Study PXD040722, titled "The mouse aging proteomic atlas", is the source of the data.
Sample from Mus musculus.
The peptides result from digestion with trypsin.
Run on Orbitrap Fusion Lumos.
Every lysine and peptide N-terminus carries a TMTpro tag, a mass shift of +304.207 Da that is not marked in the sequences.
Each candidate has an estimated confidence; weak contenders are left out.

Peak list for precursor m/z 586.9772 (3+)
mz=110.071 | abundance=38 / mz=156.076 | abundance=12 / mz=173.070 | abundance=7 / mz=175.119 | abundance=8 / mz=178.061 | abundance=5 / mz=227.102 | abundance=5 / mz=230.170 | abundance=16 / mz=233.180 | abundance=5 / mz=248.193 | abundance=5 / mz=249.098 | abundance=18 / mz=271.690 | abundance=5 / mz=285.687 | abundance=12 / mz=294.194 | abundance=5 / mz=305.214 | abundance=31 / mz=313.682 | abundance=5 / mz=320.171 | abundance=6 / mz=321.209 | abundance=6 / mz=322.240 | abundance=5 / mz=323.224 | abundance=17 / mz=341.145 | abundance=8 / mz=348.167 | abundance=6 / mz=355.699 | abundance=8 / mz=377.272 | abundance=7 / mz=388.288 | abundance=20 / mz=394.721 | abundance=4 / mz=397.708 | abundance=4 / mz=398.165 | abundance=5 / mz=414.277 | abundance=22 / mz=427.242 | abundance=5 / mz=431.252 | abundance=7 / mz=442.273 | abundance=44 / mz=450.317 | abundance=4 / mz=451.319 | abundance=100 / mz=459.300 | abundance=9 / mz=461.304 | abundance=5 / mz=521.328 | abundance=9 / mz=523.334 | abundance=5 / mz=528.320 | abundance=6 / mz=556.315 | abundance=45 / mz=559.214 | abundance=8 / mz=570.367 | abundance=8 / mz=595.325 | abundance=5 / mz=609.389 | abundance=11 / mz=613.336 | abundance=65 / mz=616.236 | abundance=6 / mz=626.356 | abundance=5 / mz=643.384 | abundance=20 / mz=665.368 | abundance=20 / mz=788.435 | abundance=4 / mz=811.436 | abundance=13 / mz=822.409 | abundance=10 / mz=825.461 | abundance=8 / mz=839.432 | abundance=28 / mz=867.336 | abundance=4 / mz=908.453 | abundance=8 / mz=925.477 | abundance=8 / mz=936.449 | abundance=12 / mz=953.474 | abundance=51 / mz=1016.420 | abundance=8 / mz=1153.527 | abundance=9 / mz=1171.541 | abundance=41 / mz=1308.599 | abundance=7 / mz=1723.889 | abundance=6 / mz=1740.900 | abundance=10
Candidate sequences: {"HNGPENW(diox)HK": "good"}
Formula: C65[13C]14H117N19[15N]4O22 | Share of listed intensity explained: 64% | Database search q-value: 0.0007 | Measured neutral mass: 1757.910 Da
Identified fragments:
immonium H: 110.071
PE internal: 227.102
tag ion: 305.214
PEN internal: 341.145
b4++: 355.699
NGPE internal: 398.165
a1: 414.277
b1: 442.273
y1: 451.319
a2: 528.320
b2: 556.315
PENW(diox) internal: 559.214
y2-H2O: 570.367
b3-H2O: 595.325
b3: 613.336
y3-H2O: 788.435
a5: 811.436
b5-NH3: 822.409
b5: 839.432
a6: 925.477
b6-NH3: 936.449
b6: 953.474
b7-H2O: 1153.527
b7: 1171.541
b8: 1308.599